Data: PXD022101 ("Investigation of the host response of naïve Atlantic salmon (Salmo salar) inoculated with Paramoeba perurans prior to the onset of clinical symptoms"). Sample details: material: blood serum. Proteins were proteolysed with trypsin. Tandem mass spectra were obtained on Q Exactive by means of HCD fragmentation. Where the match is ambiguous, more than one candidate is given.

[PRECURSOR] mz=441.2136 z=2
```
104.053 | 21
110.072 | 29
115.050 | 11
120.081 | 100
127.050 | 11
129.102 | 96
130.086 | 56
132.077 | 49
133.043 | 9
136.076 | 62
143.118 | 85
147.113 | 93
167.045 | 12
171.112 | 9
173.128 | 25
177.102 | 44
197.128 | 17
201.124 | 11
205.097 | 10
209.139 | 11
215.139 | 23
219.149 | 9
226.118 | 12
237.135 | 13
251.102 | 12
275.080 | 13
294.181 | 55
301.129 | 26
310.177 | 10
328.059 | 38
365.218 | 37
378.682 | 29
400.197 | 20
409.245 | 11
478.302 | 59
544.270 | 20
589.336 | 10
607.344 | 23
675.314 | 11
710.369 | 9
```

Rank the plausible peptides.
- NC[Carbamidomethyl]ELAFK 99%

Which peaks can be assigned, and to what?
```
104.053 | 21 ?
110.072 | 29 ?
115.050 | 11 ?
120.081 | 100 imm(F)
127.050 | 11 ?
129.102 | 96 y1-H2O
130.086 | 56 y1-NH3
132.077 | 49 ?
133.043 | 9 imm(C(cam))
136.076 | 62 ?
143.118 | 85 ?
147.113 | 93 y1
167.045 | 12 ?
171.112 | 9 ?
173.128 | 25 ?
177.102 | 44 ?
197.128 | 17 ?
201.124 | 11 ?
205.097 | 10 ?
209.139 | 11 ?
215.139 | 23 ?
219.149 | 9 ?
226.118 | 12 ?
237.135 | 13 ?
251.102 | 12 ?
275.080 | 13 b2
294.181 | 55 y2
301.129 | 26 ?
310.177 | 10 ?
328.059 | 38 ?
365.218 | 37 y3
378.682 | 29 ?
400.197 | 20 ?
409.245 | 11 ?
478.302 | 59 y4
544.270 | 20 ?
589.336 | 10 y5-H2O
607.344 | 23 y5
675.314 | 11 ?
710.369 | 9 ?
```

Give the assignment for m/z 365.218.
The peak at m/z 365.218 is the ion y3, which here means the last 3 residues (AFK), charge 1+.